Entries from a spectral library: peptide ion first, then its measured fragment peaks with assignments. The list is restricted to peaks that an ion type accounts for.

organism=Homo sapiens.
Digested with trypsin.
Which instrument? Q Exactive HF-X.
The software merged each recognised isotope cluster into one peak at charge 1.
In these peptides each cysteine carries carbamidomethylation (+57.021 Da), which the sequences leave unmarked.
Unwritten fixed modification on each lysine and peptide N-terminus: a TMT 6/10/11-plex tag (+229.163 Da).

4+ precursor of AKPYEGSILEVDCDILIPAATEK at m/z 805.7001
102.055, 51 [immonium E]
133.043, 47 [immonium C(cam)]
136.076, 66 [immonium Y]
141.103, 112 [PA-CO internal]
169.098, 160 [PA internal]
201.124, 63 [SI internal]
230.171, 448 [cleaved tag]
240.135, 76 [PAA internal]
243.135, 50 [LE internal]
276.065, 128 [DC internal]
376.277, 495 [y1]
391.093, 100 [DCD internal]
505.318, 148 [y2]
606.367, 155 [y3]
658.467, 73 [b2]
677.405, 175 [y4]
748.442, 99 [y5]
827.491, 54 [y6-H2O]
845.496, 851 [y6]
1047.628, 96 [b5]
1104.648, 54 [b6]
1163.687, 42 [a7]
1173.670, 58 [b7-H2O]
1191.680, 379 [b7]
1276.771, 118 [a8]
1286.754, 70 [b8-H2O]
1304.766, 608 [b8]
1417.850, 509 [b9]
1518.898, 60 [a10]
1546.893, 999 [b10]
1645.962, 232 [b11]
1760.990, 325 [b12]
2018.034, 45 [b14-H2O]
2036.048, 708 [b14]
2149.135, 41 [b15]
Assignment confidence: confident, 99%

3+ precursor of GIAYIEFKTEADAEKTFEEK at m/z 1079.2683
230.171, 420 [cleaved tag]
259.197, 14 [a1]
287.192, 86 [b1]
372.281, 80 [a2]
376.276, 119 [y1]
400.276, 104 [b2]
443.318, 18 [a3]
471.314, 118 [b3]
505.318, 59 [y2]
606.382, 31 [a4]
634.378, 121 [b4]
747.462, 59 [b5]
781.431, 33 [y4]
876.505, 65 [b6]
882.479, 46 [y5]
1023.573, 24 [b7]
1239.737, 65 [y6]
1368.780, 19 [y7]
1380.832, 51 [b8]
1439.817, 219 [y8]
1481.879, 20 [b9]
1554.844, 24 [y9]
1610.921, 52 [b10]
1625.881, 39 [y10]
1796.986, 162 [b12]
1855.972, 33 [y12]
1868.019, 20 [b13]
1997.064, 17 [b14]
2213.228, 20 [y13]
2354.329, 20 [b15]
2360.298, 43 [y14]
2489.343, 47 [y15]
2602.429, 49 [b17]
2731.484, 34 [b18]
2765.486, 37 [y17]
2836.526, 44 [y18]
2860.522, 30 [b19]
3235.799, 999 [precursor]
Assignment confidence: confident, 99%

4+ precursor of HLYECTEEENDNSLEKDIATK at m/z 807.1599
102.055, 209 [immonium E]
110.072, 122 [immonium H]
133.043, 127 [immonium C(cam)]
136.076, 304 [immonium Y]
230.171, 999 [cleaved tag]
231.098, 87 [TE internal]
241.083, 89 [EE-H2O internal]
259.094, 72 [EE internal]
367.230, 437 [b1]
376.277, 276 [y1]
477.325, 246 [y2]
480.315, 513 [b2]
487.309, 55 [EK internal]
548.363, 380 [y3]
602.336, 77 [EKD internal]
615.384, 206 [a3]
643.379, 434 [b3]
661.447, 143 [y4]
715.421, 56 [LEKD internal]
744.426, 118 [a4]
772.422, 833 [b4]
776.475, 86 [y5]
932.452, 259 [b5]
1015.489, 136 [b6-H2O]
1133.734, 214 [y6]
1162.542, 59 [b7]
1163.547, 71 [b7 isotope]
1262.777, 169 [y7]
1291.583, 69 [b8]
1375.861, 142 [y8]
1462.894, 163 [y9]
1576.939, 226 [y10]
1691.963, 113 [y11]
1806.012, 155 [y12]
1918.034, 114 [y13-NH3]
1935.050, 111 [y13]
2047.076, 91 [y14-NH3]
Assignment confidence: confident, 99%